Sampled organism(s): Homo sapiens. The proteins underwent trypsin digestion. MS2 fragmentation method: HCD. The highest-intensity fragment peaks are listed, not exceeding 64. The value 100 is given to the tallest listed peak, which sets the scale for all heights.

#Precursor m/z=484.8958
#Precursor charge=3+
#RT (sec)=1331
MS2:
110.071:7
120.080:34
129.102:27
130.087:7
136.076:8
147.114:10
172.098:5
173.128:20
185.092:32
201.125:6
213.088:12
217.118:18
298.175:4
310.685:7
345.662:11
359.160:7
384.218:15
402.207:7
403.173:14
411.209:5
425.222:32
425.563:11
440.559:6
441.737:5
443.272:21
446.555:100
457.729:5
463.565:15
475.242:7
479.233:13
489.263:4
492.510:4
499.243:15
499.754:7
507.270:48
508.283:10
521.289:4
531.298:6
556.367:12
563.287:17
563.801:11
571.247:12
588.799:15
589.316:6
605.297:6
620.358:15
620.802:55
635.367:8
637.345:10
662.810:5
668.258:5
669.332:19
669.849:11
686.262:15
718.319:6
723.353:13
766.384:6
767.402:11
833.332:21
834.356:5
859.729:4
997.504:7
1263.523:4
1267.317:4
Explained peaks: 147.11 (y1 +K), 507.27 (y4 +GRM(ox)), 620.36 (y5 +L), 310.69 (y5^2+), 384.22 (y6^2+ +F), 441.74 (y7^2+ +D), 499.24 (y8^2+ +D), 563.29 (y9^2+ +K), 620.80 (y10^2+ +D), 669.33 (y11^2+ +P), 446.56 (y11^3+), 213.09 (b2 +DP), 571.25 (b5 +DKD), 686.26 (b6 +D), 833.33 (b7 +F), 129.10 (y1-18), 130.09 (y1-17), 217.12 (y3-17^2+), 443.27 (y4-64), 489.26 (y4-18), 668.26 (b6-18), 185.09 (a2), 463.57 (parent-64^3+), 359.16 (int. DKD), 120.08 (immonium F)
Sequence: DPDKDDFLGRM(ox)K, 0.99
Modified residues: oxidation on M11
Elemental formula: C61H97N17O22S
Error: -4.1 ppm
Taxon: Homo sapiens
Precursor neutral mass: 1451.666 Da
Stretches of unproven order: G9-M11